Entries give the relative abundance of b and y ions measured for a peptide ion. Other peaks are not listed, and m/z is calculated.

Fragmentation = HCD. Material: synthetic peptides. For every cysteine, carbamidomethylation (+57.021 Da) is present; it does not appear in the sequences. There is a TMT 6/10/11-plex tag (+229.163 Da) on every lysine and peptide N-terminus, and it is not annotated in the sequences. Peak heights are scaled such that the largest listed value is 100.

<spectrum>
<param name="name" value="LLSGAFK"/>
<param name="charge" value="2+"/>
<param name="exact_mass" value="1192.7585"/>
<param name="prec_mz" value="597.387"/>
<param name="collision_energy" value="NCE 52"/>
<x>343.254 376.276 456.338 523.344 543.370 594.381 600.392 651.403 671.429 738.435 851.519</x>
<int>100 40 24 14 14 3 17 5 6 6 3</int>
<ann>"b1" "y1" "b2" "y2" "b3" "y3" "b4" "y4" "b5" "y5" "y6"</ann>
</spectrum>

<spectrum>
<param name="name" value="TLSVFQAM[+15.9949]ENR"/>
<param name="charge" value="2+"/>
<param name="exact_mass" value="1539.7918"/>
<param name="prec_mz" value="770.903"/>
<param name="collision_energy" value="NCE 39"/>
<x>175.119 289.162 331.218 418.204 444.302 531.334 630.402 636.277 764.336 777.471 905.529 911.404 976.567 1097.504 1123.602 1210.589</x>
<int>64 97 100 19 50 84 96 2 3 53 37 3 21 2 1 2</int>
<ann>"y1" "y2" "b1" "y3" "b2" "b3" "b4" "y5" "y6" "b5" "b6" "y7" "b7" "y9" "b8" "y10"</ann>
</spectrum>

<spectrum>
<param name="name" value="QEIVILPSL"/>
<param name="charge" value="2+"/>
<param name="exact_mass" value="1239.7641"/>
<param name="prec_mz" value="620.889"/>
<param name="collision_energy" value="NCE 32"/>
<x>132.102 219.134 316.187 358.229 429.271 487.271 600.355 699.424 812.508 925.592</x>
<int>1 15 100 4 7 9 26 65 85 55</int>
<ann>"y1" "y2" "y3" "b1" "y4" "b2" "b3" "b4" "b5" "b6"</ann>
</spectrum>

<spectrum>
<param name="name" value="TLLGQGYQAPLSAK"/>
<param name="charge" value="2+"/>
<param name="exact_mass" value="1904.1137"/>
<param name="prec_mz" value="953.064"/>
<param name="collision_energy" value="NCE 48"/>
<x>331.218 376.276 444.302 447.313 534.345 557.386 614.407 647.429 742.466 744.482 799.488 815.519 962.551 1090.609</x>
<int>100 25 56 13 15 22 13 3 10 12 11 2 4 3</int>
<ann>"b1" "y1" "b2" "y2" "y3" "b3" "b4" "y4" "b5" "y5" "b6" "y6" "b7" "b8"</ann>
</spectrum>

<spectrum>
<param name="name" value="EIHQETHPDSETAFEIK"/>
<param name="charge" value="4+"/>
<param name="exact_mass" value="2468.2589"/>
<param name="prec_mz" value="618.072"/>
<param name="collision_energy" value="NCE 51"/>
<x>305.182 359.213 369.211 376.276 433.732 439.553 472.297 484.256 489.360 552.785 609.356 618.402 658.825 702.341 737.414 765.471 866.457 967.505 1104.564</x>
<int>8 63 18 100 17 4 54 8 50 6 44 20 5 1 19 4 21 10 2</int>
<ann>"b3++" "b1" "b4++" "y1" "b5++" "b9+++" "b2" "b6++" "y2" "b7++" "b3" "y3" "b9++" "b10++" "b4" "y4" "b5" "b6" "b7"</ann>
</spectrum>

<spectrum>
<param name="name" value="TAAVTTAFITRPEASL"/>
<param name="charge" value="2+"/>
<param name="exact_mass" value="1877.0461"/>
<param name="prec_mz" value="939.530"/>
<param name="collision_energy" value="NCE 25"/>
<x>331.218 402.255 473.292 516.266 517.287 572.361 672.367 673.408 681.901 730.427 773.415 774.456 794.948 830.467 845.493 873.983 886.499 992.561 1033.568 1104.605 1205.652 1306.700 1362.794 1405.769 1476.806 1547.843</x>
<int>54 50 75 51 5 100 17 32 89 4 23 27 74 36 29 47 22 22 19 19 19 43 13 21 18 18</int>
<ann>"b1" "b2" "b3" "y5" "y9++" "b4" "y6" "b5" "b11++" "b12++" "y7" "b6" "b13++" "b14++" "b7" "b15++" "y8" "b8" "y9" "y10" "y11" "y12" "b11" "y13" "y14" "y15"</ann>
</spectrum>

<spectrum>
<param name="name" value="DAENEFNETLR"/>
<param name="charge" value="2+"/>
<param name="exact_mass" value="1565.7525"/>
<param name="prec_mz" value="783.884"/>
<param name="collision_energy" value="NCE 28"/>
<x>175.119 288.203 345.197 389.251 416.234 518.293 545.277 632.336 659.320 779.405 788.362 908.447 935.431 1022.490 1049.474 1151.533 1178.516 1222.570 1279.564 1392.648</x>
<int>89 13 93 72 33 9 58 9 29 73 100 13 33 37 19 16 37 53 14 17</int>
<ann>"y1" "y2" "b1" "y3" "b2" "y4" "b3" "y5" "b4" "y6" "b5" "y7" "b6" "y8" "b7" "y9" "b8" "y10" "b9" "b10"</ann>
</spectrum>

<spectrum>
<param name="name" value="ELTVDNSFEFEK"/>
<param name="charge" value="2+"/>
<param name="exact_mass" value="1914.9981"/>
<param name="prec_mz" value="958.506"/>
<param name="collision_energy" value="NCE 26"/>
<x>359.213 376.276 472.297 505.318 573.345 652.387 672.413 781.429 787.440 901.483 928.498 988.515 1015.530 1129.573 1135.583 1244.600 1264.626 1343.668 1411.694 1444.716 1540.737 1557.800</x>
<int>42 45 39 15 31 34 35 14 100 13 17 13 16 83 10 42 24 20 7 30 22 23</int>
<ann>"b1" "y1" "b2" "y2" "b3" "y3" "b4" "y4" "b5" "b6" "y5" "b7" "y6" "y7" "b8" "y8" "b9" "y9" "b10" "y10" "b11" "y11"</ann>
</spectrum>

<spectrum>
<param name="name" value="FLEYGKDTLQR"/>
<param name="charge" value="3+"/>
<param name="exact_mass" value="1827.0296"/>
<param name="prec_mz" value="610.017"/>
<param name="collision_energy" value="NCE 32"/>
<x>175.119 303.178 377.239 416.262 490.323 517.309 523.811 598.858 605.343 619.365 632.336 656.371 669.864 706.895 726.406 763.437 782.429 827.466</x>
<int>36 3 11 3 9 56 7 8 33 22 3 100 10 29 22 32 3 52</int>
<ann>"y1" "y2" "b1" "y3" "b2" "y4" "y7++" "b6++" "y8++" "b3" "y5" "b7++" "y9++" "b8++" "y10++" "b9++" "b4" "b10++"</ann>
</spectrum>

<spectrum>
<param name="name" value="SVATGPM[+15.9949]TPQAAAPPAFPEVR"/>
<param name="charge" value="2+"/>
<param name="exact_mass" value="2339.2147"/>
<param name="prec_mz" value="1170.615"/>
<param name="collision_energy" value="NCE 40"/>
<x>175.119 274.187 317.202 403.230 416.271 487.308 500.283 588.355 645.377 647.351 718.388 742.430 815.441 889.465 912.494 983.531 990.513 1054.568 1125.605 1215.624 1253.664 1286.661 1350.716 1357.698 1428.735 1451.764</x>
<int>30 48 81 2 76 80 34 48 48 14 6 7 18 5 98 28 8 21 19 2 6 2 100 3 2 11</int>
<ann>"y1" "y2" "b1" "y3" "b2" "b3" "y4" "b4" "b5" "y5" "y6" "b6" "y7" "b7" "y8" "y9" "b8" "y10" "y11" "b10" "y12" "b11" "y13" "b12" "b13" "y14"</ann>
</spectrum>

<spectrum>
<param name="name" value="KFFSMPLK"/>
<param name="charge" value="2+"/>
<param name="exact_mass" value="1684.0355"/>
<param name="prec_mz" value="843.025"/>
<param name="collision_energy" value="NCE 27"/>
<x>376.276 489.360 550.322 586.413 587.428 655.391 717.453 734.497 804.485 881.565 951.553 968.597 1098.622 1099.637 1309.774</x>
<int>64 7 9 100 63 16 22 21 24 19 21 16 33 64 26</int>
<ann>"y1" "y2" "b5++" "y3" "b1" "b7++" "y4" "b2" "y5" "b3" "y6" "b4" "y7" "b5" "b7"</ann>
</spectrum>

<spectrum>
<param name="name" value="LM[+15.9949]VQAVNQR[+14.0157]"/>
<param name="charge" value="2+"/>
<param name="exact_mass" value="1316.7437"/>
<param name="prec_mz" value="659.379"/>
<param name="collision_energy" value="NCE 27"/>
<x>189.135 317.193 343.254 431.236 490.290 530.305 589.358 601.342 717.417 729.400 788.454 828.469 887.522 975.504 1001.565 1129.624</x>
<int>83 9 100 11 26 11 23 17 27 34 26 24 43 45 18 28</int>
<ann>"y1" "y2" "b1" "y3" "b2" "y4" "b3" "y5" "b4" "y6" "b5" "y7" "b6" "y8" "b7" "b8"</ann>
</spectrum>